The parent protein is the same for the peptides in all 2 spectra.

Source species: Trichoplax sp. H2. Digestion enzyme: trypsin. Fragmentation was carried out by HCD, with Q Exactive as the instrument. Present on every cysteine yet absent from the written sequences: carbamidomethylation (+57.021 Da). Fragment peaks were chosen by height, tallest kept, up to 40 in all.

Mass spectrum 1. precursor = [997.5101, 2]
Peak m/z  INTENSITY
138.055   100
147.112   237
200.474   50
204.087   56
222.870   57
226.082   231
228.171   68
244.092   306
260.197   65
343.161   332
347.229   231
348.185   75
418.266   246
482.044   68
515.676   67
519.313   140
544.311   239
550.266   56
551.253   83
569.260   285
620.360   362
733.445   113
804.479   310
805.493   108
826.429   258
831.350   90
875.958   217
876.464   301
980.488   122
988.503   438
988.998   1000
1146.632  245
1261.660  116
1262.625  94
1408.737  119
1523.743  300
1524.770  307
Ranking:
* QDVKDFDENVALTTASLK, 0.99
Peak annotations: 147.11 -> y1; 226.08 -> b2-H2O; 228.17 -> internal VK; 244.09 -> b2; 260.20 -> y2; 343.16 -> b3; 347.23 -> y3; 418.27 -> y4; 519.31 -> y5; 569.26 -> b5-NH3; 620.36 -> y6; 733.45 -> y7; 804.48 -> y8; 826.43 -> y15²⁺; 831.35 -> b7-NH3; 875.96 -> y16²⁺; 876.46 -> y16²⁺ iso1; 988.50 -> precursor-H2O²⁺; 989.00 -> precursor-NH3²⁺; 1146.63 -> y11; 1261.66 -> y12; 1408.74 -> y13; 1523.74 -> y14

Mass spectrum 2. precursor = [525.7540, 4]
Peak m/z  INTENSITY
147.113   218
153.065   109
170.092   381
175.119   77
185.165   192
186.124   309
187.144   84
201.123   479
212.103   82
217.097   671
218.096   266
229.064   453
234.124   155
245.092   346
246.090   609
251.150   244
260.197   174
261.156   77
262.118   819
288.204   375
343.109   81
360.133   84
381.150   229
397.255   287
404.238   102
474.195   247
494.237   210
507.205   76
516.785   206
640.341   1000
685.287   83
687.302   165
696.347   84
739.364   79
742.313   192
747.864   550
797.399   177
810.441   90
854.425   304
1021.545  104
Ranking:
* FNMNVSDRDPNGINEHLK, 0.99
Peak annotations: 147.11 -> y1; 212.10 -> internal PN; 218.10 -> internal NM-CO; 234.12 -> a2; 245.09 -> b2-NH3; 246.09 -> internal NM; 251.15 -> internal HL; 260.20 -> y2; 262.12 -> b2; 360.13 -> internal NMN; 381.15 -> internal NEH; 397.26 -> y3; 474.20 -> internal SDRD; 494.24 -> internal INEH; 507.21 -> b4; 640.34 -> y5; 739.36 -> y13-NH3²⁺; 747.86 -> y13²⁺; 797.40 -> y14²⁺; 810.44 -> y7; 854.43 -> y15²⁺; 1021.55 -> y9

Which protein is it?
Caveolin (TRIADDRAFT_56887, B3RWV2, Trichoplax adhaerens).

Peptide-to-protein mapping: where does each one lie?
FNMNVSDRDPNGINEHLK (21-38), QDVKDFDENVALTTASLK (158-175).

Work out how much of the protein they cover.
The peptides include 36 of the 177 residues of the protein (20%).